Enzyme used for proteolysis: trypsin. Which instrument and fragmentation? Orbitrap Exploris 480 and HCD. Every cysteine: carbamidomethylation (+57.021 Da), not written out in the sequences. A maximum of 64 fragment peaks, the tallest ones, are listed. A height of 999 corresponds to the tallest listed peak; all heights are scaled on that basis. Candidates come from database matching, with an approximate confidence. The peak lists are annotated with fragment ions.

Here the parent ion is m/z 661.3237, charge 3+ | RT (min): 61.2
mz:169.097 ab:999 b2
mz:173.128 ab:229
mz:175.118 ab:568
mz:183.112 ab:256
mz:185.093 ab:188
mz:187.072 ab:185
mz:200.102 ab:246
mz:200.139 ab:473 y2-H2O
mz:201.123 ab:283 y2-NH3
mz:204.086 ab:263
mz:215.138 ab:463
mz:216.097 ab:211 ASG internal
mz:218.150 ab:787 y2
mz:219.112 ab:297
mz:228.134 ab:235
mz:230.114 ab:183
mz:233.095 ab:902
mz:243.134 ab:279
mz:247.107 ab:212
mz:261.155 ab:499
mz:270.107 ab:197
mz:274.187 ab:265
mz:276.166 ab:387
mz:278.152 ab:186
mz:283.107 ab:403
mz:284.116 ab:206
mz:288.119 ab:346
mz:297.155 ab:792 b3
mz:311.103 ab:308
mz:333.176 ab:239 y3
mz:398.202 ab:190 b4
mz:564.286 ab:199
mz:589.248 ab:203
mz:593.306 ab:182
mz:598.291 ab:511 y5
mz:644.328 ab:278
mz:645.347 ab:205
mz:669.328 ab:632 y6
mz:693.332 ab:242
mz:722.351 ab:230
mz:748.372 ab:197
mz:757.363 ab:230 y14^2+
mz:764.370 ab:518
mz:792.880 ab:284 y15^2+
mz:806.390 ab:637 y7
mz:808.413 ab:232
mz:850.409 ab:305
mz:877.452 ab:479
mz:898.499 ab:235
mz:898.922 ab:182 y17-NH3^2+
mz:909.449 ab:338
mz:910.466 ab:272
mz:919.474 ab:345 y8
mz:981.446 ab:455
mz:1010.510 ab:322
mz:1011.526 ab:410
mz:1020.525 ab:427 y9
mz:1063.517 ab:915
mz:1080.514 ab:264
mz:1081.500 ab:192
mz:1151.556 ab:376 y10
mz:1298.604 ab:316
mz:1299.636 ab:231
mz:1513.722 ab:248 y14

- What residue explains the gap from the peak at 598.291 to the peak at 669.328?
  For a gap of 71.037, the match is alanine (A), with residue mass 71.037.

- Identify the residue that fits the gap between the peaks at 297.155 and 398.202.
  The gap comes to 101.047. The residue that fits is threonine (T), residue mass 101.048.

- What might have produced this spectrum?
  {"PAQTASGAFMTLHAHQDAK": "firm, 99%"}

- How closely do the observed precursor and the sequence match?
  The calculated m/z comes out at 661.3231, for an error of +0.8 ppm.

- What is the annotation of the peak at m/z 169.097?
  The peak at m/z 169.097 belongs to b2, i.e. the first 2 residues (PA), charge 1+.

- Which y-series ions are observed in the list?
  y2, y3, y5, y6, y7, y8, y9, y10, y14 and y15.

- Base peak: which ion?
  The peak at m/z 169.097 is b2: the first 2 residues (PA), charge 1+.